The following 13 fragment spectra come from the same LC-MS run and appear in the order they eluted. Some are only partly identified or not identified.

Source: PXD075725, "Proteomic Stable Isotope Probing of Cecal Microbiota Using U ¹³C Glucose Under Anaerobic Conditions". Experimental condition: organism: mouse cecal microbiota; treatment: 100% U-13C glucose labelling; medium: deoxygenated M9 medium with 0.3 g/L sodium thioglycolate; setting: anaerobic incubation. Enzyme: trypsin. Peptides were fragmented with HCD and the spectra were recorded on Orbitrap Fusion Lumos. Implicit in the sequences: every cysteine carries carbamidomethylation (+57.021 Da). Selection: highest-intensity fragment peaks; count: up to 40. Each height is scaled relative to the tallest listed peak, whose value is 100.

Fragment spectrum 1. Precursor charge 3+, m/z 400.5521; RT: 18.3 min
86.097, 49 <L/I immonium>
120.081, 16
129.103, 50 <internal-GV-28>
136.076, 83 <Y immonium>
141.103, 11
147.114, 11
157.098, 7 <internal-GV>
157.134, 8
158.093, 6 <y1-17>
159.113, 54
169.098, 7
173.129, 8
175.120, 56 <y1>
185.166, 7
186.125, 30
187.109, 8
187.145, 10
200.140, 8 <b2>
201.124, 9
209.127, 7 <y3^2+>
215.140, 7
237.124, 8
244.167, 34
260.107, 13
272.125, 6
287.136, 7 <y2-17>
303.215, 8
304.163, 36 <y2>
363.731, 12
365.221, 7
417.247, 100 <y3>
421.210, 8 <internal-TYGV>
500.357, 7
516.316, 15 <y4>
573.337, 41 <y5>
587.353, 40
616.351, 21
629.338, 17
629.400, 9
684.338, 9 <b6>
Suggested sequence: AKYTYGVLER
Estimated confidence: 98%
Formula: C55H86N14O16
Mass error: -0.1 ppm
Observed mass: 1198.634 Da

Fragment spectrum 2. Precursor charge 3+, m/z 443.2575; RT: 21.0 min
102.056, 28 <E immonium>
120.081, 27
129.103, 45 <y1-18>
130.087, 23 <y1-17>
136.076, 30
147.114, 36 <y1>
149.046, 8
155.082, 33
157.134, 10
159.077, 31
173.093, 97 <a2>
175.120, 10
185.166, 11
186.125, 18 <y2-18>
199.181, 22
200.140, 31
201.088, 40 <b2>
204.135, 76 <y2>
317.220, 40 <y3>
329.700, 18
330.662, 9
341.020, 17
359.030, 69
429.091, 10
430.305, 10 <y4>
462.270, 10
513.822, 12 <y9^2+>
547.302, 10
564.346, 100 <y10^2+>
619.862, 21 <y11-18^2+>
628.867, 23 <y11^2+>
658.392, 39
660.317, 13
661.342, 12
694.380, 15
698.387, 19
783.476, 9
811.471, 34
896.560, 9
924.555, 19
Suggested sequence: AETERPTLIIGK
Estimated confidence: 99%
Formula: C58H102N16O19
Mass error: -0.0 ppm
Observed mass: 1326.751 Da

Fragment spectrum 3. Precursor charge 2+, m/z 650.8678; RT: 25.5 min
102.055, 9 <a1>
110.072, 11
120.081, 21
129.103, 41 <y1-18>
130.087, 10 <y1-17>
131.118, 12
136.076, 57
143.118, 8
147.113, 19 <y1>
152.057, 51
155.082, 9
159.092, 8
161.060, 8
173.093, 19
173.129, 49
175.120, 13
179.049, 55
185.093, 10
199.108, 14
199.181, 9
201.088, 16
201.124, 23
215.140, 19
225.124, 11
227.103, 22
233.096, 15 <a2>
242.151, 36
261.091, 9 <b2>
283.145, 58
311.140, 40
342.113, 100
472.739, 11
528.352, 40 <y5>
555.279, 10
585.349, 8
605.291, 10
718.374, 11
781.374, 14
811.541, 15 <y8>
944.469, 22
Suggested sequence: EMASAGLIPGVKK
Estimated confidence: 90%
Formula: C57H101N15O17S
Mass error: -0.8 ppm
Observed mass: 1299.721 Da

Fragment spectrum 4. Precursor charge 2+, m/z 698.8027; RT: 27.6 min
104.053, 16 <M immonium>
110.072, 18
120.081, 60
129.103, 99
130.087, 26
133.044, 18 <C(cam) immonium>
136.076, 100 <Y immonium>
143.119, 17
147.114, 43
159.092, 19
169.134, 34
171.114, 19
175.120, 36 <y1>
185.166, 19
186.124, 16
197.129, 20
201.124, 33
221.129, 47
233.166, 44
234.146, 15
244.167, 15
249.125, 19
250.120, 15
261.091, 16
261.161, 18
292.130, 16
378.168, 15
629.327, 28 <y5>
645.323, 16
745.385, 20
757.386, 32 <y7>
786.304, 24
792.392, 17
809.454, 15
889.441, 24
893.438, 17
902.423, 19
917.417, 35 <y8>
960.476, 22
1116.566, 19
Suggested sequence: AGMGYCGAPDIER
Estimated confidence: 90%
Formula: C57H89N17O20S2
Mass error: -0.2 ppm
Observed mass: 1395.591 Da

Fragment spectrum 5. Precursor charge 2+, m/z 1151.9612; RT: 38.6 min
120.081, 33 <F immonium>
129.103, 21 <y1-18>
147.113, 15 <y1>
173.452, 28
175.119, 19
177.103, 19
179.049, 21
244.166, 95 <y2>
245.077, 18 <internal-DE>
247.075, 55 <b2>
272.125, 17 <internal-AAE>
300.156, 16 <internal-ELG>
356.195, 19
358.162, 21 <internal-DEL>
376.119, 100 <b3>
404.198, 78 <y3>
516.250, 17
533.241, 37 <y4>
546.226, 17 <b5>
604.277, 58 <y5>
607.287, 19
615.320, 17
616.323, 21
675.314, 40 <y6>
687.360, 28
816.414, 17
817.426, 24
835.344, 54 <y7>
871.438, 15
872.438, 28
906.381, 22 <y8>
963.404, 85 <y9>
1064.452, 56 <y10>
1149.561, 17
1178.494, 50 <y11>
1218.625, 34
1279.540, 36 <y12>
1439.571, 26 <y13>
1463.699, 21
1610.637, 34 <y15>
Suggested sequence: MDELGFGNCTNTGACAAECPK
Estimated confidence: 99%
Formula: C91H143N27O35S4
Mass error: -1.9 ppm
Observed mass: 2301.908 Da

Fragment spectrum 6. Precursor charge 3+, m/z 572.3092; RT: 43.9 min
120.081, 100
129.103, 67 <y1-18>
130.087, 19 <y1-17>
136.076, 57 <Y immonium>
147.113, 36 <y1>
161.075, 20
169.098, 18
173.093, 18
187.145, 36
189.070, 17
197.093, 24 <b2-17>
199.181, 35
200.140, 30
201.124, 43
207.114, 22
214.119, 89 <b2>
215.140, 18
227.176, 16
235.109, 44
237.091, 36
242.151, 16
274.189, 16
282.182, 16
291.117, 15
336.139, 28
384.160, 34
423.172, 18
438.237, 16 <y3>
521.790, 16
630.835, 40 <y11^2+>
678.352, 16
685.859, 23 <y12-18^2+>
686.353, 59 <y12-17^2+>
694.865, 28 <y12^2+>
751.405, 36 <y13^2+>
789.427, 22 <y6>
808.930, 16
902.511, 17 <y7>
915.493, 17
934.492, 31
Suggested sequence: VNIQDGSVLHTLYQK
Estimated confidence: 99%
Formula: C76H123N21O24
Mass error: +0.5 ppm
Observed mass: 1713.906 Da

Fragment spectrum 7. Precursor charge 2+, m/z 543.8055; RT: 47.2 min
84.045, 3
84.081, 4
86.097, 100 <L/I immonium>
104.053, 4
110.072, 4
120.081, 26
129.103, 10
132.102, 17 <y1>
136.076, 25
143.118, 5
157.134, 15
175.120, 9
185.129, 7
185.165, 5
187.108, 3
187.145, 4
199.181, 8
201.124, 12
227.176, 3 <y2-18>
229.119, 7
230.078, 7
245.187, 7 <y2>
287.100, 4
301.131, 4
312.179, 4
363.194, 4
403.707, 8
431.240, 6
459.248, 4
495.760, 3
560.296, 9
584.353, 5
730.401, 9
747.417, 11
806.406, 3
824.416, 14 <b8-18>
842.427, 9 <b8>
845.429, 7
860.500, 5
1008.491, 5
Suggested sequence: SPDLNITTLL
Estimated confidence: 60%
Close rivals: none of these, probability 40%
Observed mass: 1085.596 Da

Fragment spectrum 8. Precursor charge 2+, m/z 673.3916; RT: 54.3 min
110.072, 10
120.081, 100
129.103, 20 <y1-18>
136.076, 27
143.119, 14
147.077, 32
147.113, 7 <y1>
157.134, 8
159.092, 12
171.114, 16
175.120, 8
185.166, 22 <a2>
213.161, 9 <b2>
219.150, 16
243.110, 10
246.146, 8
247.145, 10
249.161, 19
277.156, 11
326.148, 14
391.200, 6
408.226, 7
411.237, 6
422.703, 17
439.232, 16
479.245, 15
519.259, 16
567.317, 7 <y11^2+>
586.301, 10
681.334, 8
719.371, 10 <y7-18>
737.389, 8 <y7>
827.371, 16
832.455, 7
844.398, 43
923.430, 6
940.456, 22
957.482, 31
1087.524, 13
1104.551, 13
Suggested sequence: VIPSLVTASMISK
Estimated confidence: 90%
Formula: C60H108N14O18S
Mass error: -0.0 ppm
Observed mass: 1344.769 Da

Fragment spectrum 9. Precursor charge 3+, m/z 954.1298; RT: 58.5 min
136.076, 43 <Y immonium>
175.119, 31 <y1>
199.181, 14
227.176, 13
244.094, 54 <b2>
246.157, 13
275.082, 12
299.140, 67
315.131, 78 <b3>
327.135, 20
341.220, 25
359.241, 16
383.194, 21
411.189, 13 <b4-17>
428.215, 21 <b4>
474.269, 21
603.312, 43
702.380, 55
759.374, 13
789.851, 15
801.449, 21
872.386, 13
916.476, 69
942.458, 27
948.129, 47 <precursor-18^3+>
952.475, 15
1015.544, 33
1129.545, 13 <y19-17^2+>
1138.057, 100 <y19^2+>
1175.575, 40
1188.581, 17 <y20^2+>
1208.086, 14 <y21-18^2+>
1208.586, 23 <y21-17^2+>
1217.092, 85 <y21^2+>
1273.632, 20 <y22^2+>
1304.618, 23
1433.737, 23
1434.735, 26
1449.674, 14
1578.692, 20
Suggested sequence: QDAIGTPYCITVDHQTLEDNTVTLR
Estimated confidence: 90%
Formula: C121H194N34O44S
Mass error: -1.2 ppm
Observed mass: 2859.368 Da

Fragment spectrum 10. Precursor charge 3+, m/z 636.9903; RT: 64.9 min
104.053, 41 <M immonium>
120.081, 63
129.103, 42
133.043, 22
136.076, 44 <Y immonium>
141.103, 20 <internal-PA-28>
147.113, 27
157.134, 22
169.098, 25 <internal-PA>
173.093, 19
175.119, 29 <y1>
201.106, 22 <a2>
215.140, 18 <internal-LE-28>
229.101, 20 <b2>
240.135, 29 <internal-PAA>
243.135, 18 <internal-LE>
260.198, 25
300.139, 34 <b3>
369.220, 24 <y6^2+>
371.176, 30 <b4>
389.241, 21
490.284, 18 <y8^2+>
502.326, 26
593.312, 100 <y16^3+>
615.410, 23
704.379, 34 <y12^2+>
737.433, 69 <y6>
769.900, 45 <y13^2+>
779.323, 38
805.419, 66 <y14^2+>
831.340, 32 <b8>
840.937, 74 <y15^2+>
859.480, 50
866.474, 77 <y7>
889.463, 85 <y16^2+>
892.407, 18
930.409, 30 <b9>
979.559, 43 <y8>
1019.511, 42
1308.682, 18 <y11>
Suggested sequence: MPAAMVDDVLETGLYKR
Estimated confidence: 99%
Formula: C83H137N21O26S2
Mass error: +0.3 ppm
Observed mass: 1907.949 Da
Probably co-isolated: DKNYEELCDELIELK/3 at m/z 637.64, with 147.113 (y1); 260.198 (y2); 389.241 (y3); 502.326 (y4); 615.410 (y5); 779.323 (b6); 859.480 (y7); 892.407 (b7); 1019.511 (y8)

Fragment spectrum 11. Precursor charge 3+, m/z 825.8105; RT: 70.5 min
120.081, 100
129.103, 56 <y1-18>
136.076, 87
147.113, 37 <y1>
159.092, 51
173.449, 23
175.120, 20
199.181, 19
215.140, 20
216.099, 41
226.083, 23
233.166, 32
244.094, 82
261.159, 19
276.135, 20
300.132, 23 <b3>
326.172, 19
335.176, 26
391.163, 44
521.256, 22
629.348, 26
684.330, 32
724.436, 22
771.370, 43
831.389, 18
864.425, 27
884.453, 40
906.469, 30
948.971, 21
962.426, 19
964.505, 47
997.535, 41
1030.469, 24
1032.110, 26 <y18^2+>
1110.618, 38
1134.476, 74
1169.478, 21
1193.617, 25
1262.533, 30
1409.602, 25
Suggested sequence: NGQILLELPGVKEPERVTELLK
Estimated confidence: 60%
Close rivals: none of these, probability 40%
Observed mass: 2474.410 Da

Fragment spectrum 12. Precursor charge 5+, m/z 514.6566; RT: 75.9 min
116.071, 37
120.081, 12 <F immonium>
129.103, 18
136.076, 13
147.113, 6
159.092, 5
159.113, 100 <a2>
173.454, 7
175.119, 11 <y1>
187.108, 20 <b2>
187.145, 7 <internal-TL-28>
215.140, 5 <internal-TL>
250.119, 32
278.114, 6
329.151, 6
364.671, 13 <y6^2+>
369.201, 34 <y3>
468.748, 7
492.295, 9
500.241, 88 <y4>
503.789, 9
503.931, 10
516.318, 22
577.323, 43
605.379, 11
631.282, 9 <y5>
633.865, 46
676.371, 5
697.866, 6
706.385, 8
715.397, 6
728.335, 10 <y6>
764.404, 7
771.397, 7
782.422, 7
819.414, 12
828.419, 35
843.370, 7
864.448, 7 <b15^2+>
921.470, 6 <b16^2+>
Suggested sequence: SVDEIKTLIDSLHEFNPMMGHR
Estimated confidence: 90%
Formula: C111H177N31O35S2
Mass error: +0.1 ppm
Observed mass: 2568.247 Da

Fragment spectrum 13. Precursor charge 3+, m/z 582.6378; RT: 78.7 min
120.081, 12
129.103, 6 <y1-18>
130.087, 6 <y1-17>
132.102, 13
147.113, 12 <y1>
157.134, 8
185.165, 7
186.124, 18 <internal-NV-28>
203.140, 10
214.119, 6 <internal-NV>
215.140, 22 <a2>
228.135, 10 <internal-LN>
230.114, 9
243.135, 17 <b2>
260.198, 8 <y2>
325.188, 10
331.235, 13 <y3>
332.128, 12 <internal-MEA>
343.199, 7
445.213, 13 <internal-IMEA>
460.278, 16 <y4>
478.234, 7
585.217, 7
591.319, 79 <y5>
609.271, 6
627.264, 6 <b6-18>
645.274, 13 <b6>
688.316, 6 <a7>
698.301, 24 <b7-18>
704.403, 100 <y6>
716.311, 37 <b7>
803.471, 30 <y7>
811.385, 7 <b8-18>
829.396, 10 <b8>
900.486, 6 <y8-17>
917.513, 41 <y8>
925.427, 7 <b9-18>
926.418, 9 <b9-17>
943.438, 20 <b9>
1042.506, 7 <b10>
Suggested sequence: LEGTEDALNVIMEAIK
Estimated confidence: 99%
Formula: C75H128N18O27S
Mass error: -0.1 ppm
Observed mass: 1744.892 Da